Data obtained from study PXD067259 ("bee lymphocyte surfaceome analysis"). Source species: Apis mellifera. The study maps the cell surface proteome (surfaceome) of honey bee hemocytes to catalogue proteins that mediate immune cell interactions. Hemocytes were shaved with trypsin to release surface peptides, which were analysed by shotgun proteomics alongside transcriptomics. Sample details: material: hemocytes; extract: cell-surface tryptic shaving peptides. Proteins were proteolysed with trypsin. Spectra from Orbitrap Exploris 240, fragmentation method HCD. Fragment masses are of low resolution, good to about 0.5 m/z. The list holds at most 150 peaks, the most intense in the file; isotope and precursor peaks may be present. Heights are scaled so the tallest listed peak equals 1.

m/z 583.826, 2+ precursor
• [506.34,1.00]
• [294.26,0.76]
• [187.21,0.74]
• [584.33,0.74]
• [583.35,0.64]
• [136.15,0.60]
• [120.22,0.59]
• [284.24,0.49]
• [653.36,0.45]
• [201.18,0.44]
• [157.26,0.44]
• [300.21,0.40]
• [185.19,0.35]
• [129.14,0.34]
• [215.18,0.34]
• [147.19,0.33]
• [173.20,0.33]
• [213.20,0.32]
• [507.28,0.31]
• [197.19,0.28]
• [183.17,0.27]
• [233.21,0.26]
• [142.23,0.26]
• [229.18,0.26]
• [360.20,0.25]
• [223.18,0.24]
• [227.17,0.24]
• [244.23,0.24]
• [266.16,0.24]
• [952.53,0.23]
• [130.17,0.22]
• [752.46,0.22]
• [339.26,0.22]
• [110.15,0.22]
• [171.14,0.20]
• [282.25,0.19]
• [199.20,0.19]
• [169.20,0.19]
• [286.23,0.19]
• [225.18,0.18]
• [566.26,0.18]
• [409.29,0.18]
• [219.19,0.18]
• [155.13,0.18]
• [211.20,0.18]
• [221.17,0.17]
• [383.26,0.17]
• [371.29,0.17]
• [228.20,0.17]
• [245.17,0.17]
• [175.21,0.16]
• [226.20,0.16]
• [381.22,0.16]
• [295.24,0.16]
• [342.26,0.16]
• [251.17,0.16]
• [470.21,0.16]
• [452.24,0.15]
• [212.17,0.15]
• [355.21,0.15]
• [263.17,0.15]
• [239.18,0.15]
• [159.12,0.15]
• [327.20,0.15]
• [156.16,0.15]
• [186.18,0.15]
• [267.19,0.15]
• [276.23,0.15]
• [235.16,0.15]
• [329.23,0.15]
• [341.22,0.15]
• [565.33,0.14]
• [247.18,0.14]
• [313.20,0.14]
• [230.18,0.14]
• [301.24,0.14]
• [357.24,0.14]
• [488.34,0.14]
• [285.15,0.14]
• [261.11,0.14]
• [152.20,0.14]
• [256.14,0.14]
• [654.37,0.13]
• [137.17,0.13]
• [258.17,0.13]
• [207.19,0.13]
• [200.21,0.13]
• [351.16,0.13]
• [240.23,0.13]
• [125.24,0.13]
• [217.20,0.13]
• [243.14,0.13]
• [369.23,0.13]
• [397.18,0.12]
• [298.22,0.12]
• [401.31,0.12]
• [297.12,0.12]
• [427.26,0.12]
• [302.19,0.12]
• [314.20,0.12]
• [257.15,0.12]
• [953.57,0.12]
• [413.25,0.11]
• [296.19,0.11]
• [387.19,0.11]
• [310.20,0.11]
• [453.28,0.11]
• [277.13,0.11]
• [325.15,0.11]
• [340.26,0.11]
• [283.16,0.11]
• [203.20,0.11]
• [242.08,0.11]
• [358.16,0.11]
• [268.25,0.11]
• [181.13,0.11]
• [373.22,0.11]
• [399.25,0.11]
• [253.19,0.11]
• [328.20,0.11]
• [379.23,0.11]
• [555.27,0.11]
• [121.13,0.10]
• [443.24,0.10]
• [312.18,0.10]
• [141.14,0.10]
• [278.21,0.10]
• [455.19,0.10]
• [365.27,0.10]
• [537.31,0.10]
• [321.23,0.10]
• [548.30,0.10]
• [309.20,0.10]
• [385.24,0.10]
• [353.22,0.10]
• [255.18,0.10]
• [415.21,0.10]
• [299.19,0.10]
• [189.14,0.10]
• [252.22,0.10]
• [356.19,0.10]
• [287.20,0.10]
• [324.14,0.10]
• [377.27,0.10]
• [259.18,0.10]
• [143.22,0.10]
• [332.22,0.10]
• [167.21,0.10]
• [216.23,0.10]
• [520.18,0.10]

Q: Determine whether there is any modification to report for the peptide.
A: None.

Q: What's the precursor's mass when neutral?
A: Neutral mass = 2 × (m/z − 1.00728) = 1165.637 Da.

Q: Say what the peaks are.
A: 120.22 is Imm-F | 129.14 is y1-H2O | 147.19 is y1 | 187.21 is a2 | 197.19 is b2-H2O | 215.18 is b2 | 276.23 is y2-H2O | 284.24 is b3-H2O | 294.26 is y2 | 302.19 is b3 | 409.29 is y3 | 506.34 is y4 | 507.28 is y4 13C | 653.36 is y5 | 654.37 is y5 13C | 752.46 is y6 | 952.53 is y8 | 953.57 is y8 13C

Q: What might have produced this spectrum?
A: LTSLVFPDFK - 0.99

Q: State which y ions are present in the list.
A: y1, y2, y3, y4, y5, y6 and y8.